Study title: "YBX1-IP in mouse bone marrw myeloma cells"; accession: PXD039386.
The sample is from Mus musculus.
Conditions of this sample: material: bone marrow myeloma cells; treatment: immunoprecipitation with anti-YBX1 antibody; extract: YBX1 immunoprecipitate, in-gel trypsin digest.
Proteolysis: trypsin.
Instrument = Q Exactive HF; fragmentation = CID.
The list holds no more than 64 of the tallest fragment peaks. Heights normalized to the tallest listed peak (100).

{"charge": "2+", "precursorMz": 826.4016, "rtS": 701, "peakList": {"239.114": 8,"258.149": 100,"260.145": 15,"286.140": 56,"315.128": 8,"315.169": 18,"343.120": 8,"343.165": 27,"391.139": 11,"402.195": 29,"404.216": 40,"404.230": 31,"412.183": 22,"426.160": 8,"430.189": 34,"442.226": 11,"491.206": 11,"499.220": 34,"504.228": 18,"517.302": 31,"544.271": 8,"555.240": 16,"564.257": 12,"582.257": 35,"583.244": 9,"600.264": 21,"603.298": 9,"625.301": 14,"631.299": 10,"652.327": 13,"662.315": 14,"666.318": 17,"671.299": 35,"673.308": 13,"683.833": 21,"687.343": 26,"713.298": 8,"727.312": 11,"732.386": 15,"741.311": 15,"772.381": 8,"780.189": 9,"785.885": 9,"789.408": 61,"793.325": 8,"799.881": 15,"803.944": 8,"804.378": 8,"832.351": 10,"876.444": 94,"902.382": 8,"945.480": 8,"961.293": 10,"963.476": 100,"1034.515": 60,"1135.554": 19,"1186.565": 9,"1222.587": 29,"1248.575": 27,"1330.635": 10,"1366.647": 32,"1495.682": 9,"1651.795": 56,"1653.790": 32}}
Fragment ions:
  404.216 y4
  517.302 y5 +L
  732.386 y7 +SQ
  789.408 y8 +G
  876.444 y9 +S
  963.476 y10 +S
  1034.515 y11 +A
  1135.554 y12 +T
  1222.587 y13 +S
  1366.647 y15 +GS
  683.833 y15^2
  1495.682 y16 +E
  286.140 b2 +(+57.02)-VE
  343.165 b3 +G
  430.189 b4 +S
  1248.575 b13
  772.381 y8-17
  945.480 y10-18
  603.298 y13-17^2
  412.183 b4-18
  499.220 b5-18
  600.264 b6-18
  671.299 b7-18
  902.382 b10-18
  258.149 a2
  315.169 a3
Leading candidate: (+57.02)-VEGSSTASSGSQLAEGK (confidence 0.80); or VE(+57.02)GSSTASSGSQLAEGK (confidence 0.05)
Positional isomers that this scan does not fully resolve.
From protein: Constitutive coactivator of PPAR-gamma-like protein 1 (FAM120A, Q6A0A9) | Protein's organism: Mus musculus | Measured neutral mass: 1650.789 Da